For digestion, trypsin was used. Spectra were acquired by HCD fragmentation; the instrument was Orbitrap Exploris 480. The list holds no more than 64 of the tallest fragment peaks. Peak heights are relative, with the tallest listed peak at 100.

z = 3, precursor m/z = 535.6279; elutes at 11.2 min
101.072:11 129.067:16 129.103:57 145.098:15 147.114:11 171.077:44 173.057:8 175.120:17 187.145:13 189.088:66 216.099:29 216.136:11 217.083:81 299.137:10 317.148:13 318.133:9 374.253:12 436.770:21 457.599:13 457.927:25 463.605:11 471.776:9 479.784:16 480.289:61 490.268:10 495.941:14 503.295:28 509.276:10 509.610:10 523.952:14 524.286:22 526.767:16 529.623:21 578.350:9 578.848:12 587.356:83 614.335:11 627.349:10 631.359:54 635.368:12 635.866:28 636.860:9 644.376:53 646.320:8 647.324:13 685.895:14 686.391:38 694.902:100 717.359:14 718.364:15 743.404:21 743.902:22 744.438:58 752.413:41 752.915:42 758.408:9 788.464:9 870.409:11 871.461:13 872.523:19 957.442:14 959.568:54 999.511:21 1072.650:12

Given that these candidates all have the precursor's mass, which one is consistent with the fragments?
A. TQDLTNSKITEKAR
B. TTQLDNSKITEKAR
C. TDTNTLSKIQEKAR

TDTNTLSKIQEKAR, choice C. Counting the matched b and y ions gives 4 for A, 4 for B and 16 for C.

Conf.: high, 99%
Marked peaks: y12(2+) (694.902), y10(2+) (587.356), b2 (217.083), a2 (189.088), y8(2+) (480.289), y6 (744.438), y8 (959.568), y5 (631.359), y11(2+) (644.376), y13(2+) M+1 (752.915), y13(2+) (752.413), y12-NH3(2+) (686.391), internal-TN (216.099), y11-NH3(2+) (635.866), y4 (503.295), y13-NH3(2+) (743.902), y7(2+) (436.770), p-H2O(3+) (529.623), y13-H2O(2+) (743.404), y7 (872.523), y1 (175.120), y12-H2O(2+) (685.895), internal-TNT (317.148), y10-NH3(2+) (578.848), y9 (1072.650), y3 (374.253), y11-H2O(2+) (635.368), y12(3+) (463.605), immonium Q (101.072), internal-SK (216.136), y5-NH3 (614.335), internal-TNT-H2O (299.137), y10-H2O(2+) (578.350), b3 (318.133), y8-NH3(2+) (471.776)